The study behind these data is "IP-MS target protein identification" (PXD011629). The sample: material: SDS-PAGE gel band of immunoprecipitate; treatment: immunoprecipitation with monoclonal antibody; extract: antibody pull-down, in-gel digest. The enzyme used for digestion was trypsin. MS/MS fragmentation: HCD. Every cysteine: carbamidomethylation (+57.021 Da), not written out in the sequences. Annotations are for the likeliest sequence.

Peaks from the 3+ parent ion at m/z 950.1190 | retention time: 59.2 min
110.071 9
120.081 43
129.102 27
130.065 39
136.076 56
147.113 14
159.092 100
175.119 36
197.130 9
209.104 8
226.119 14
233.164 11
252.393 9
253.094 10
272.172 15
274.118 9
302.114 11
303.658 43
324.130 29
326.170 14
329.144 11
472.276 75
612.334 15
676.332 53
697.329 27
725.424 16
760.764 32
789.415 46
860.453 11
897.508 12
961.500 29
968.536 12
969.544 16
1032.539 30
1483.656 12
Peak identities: y1 +K 147.113; y4 +PVE 472.276; y6 +GM[+15.9949] 676.332; y7 +I 789.415; y8 +A 860.453; y9 +T 961.500; y10 +A 1032.539; b2 +AH 209.104; b3 +D 324.130; b6 +PLY 697.329; b14 1483.656; y1-H2O 129.102; y6-CH4SO 612.334; y9-CH4SO 897.508; y10-CH4SO 968.536; internal-PV 197.130; internal-HD 253.094; internal-SW 274.118; internal-DW 302.114; internal-DPL 326.170; internal-GGVD 329.144; imm. H 110.071; imm. F 120.081; imm. Y 136.076; imm. W 159.092
Best match: AHDPLYGSWQGGVDWFATAIGM[+15.9949]PVEK 90%
Molecular formula: C131H186N32O38S
Explained intensity: 74%
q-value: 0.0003
Source protein: Major facilitator superfamily domain-containing protein 10 (MFSD10, Q14728)
Protein's organism: Homo sapiens